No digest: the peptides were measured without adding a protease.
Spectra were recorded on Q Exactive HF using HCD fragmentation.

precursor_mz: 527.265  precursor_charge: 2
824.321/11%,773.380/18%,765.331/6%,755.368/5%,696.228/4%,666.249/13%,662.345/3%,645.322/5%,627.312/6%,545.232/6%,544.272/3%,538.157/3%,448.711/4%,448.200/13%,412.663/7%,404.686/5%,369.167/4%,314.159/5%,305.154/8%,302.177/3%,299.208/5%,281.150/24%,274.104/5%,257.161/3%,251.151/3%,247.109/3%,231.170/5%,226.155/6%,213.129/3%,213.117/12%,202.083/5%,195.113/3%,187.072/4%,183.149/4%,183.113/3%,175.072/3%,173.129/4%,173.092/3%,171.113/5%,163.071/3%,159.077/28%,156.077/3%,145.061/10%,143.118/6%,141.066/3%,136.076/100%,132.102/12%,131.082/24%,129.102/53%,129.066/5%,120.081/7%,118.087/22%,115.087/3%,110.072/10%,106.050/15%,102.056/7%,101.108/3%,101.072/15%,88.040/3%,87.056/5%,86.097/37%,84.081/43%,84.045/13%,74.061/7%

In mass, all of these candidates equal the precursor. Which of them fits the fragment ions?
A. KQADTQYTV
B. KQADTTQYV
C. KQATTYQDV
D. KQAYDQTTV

The answer is KQADTTQYV, option B.

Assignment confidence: 99%
What each peak is:
ion	m/z
immonium Y	136.076
immonium K-NH3	84.081
y2	281.150
y1	118.087
b7	773.380
immonium Q	101.072
immonium Q-NH3	84.045
immonium T	74.061
b6-H2O	627.312
b6-H2O²⁺	314.159
b7-H2O	755.368
b6	645.322
b5	544.272
b2	257.161
immonium D	88.040
a1	101.108